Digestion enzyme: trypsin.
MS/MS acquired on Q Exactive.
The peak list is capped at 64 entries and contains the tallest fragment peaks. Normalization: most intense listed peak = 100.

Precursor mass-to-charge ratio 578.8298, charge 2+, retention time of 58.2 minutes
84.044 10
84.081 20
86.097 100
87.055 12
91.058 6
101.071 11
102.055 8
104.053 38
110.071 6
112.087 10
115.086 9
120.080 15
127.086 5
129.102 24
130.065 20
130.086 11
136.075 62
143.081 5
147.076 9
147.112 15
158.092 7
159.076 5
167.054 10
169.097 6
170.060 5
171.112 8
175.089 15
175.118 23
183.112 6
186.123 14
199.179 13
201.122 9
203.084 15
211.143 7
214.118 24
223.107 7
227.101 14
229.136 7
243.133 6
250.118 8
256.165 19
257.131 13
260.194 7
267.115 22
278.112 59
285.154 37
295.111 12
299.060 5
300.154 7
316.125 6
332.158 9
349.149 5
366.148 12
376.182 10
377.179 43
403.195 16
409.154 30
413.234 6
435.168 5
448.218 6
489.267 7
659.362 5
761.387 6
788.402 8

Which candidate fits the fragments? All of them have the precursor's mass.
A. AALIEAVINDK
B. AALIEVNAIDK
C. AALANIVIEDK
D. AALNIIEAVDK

The peptide is AALIEAVINDK (A).

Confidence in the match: confident, 99%
Fragment matches: 86.097: imm. L/I | 129.102: y1-H2O | 84.081: imm. K-NH3 | 256.165: b3 | 147.112: y1 | 87.055: imm. N | 130.086: y1-NH3 | 376.182: y3 | 84.044: imm. E-H2O | 115.086: a2 | 788.402: y7 | 102.055: imm. E | 489.267: y4 | 143.081: b2 | 659.362: y6